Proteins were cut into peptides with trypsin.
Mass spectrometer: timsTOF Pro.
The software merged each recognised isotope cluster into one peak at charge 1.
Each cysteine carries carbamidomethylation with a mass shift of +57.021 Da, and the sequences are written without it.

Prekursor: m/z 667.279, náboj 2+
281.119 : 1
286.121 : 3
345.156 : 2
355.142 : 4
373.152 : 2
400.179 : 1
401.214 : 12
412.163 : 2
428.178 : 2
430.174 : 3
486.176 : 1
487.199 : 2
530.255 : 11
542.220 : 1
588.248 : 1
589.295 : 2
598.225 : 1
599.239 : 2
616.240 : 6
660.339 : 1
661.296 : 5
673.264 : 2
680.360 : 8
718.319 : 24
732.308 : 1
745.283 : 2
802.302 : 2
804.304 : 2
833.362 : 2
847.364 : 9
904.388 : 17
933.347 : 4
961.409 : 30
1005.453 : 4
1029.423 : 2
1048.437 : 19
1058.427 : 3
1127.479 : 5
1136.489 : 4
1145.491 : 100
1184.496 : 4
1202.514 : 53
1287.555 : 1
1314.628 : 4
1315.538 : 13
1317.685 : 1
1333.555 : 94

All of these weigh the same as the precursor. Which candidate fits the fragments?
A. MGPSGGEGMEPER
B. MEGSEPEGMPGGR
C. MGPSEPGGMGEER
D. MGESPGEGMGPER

A; MGPSGGEGMEPER.

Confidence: very strong
Peak annotations:
m/z 401.21: y3 +PER
m/z 530.26: y4 +E
m/z 661.30: y5 +M
m/z 718.32: y6 +G
m/z 847.36: y7 +E
m/z 904.39: y8 +G
m/z 961.41: y9 +G
m/z 1048.44: y10 +S
m/z 1145.49: y11 +P
m/z 1202.51: y12 +G
m/z 286.12: b3 +MGP
m/z 373.15: b4 +S
m/z 430.17: b5 +G
m/z 487.20: b6 +G
m/z 616.24: b7 +E
m/z 673.26: b8 +G
m/z 804.30: b9 +M
m/z 933.35: b10 +E
m/z 1127.48: y11-H2O
m/z 1184.50: y12-H2O
m/z 355.14: b4-H2O
m/z 412.16: b5-H2O
m/z 598.23: b7-H2O
m/z 588.25: a7
m/z 1333.56: precursor
m/z 428.18: int PSGGE